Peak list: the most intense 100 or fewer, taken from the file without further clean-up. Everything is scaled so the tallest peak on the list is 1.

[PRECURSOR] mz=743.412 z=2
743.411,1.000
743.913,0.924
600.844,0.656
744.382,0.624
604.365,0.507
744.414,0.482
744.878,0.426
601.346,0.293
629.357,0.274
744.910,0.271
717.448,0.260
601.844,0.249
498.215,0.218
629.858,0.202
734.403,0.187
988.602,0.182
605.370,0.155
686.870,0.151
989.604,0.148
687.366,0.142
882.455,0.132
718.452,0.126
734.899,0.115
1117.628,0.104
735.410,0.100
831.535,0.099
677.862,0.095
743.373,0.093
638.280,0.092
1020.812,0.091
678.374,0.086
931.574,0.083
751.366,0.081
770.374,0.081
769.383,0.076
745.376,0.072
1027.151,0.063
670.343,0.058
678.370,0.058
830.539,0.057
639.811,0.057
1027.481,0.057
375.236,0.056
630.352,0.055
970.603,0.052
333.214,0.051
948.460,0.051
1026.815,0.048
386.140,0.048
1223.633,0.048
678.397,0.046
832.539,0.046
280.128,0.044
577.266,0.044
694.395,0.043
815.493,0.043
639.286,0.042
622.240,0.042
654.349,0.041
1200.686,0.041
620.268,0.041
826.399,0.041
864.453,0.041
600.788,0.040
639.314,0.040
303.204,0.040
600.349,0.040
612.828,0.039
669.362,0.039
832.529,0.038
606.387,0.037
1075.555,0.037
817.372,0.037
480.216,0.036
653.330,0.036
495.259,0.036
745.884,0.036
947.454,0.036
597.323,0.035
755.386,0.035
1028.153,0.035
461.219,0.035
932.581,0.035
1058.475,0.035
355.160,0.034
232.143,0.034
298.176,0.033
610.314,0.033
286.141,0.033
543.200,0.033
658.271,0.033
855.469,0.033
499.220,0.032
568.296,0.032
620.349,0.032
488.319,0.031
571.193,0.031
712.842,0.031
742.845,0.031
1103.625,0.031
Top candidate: LN(+0.98)GPN(+0.98)GTLIGTLSVK, 0.99
PTMs: deamidation on N2 and deamidation on N5 | Chemical formula: C65H112N16O23 | Protein match: Endo-1,4-beta-xylanase Z (xynZ, P10478) | Protein positions: 366-380 | Order not shown by the fragments: G10-L12, S13-K15
Identified fragments: b3 at 286.141, y3 at 333.214, b5-H2O at 480.216, b5 at 498.215, b5 13C at 499.220, PN(+0.98)GTLI internal at 597.323, y12++ at 600.844, y12++ 13C at 601.346, y12++ 13C2 at 601.844, y6 at 604.365, y6 13C at 605.370, y13-H2O++ at 620.349, y13++ at 629.357, y13++ 13C at 629.858, b7-H2O at 638.280, b7-H2O 13C at 639.286, y14-H2O++ at 677.862, y14-H2O++ 13C at 678.370, y14++ at 686.870, y14++ 13C at 687.366, y7 at 717.448, y7 13C at 718.452, parent-H2O++ at 734.403, parent-H2O++ 13C at 734.899, parent++ at 743.411, parent++ 13C at 743.913, parent++ 13C2 at 744.414, parent++ 13C3 at 744.910, b8-H2O at 751.366, b8 at 769.383, y8 at 830.539, b9-H2O at 864.453, b9 at 882.455, y9 at 931.574, y9 13C at 932.581, y10-H2O at 970.603, y10 at 988.602, y10 13C at 989.604, y11 at 1103.625, y12 at 1200.686, b13-NH3 at 1223.633

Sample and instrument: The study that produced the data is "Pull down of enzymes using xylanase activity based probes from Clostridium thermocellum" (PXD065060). Sample organism: Acetivibrio thermocellus DSM 2360. Sample details: strain: DSM 2360; material: secretome; medium: MTC medium with cellobiose. Protease for the digest: trypsin. The peptides were measured on timsTOF HT.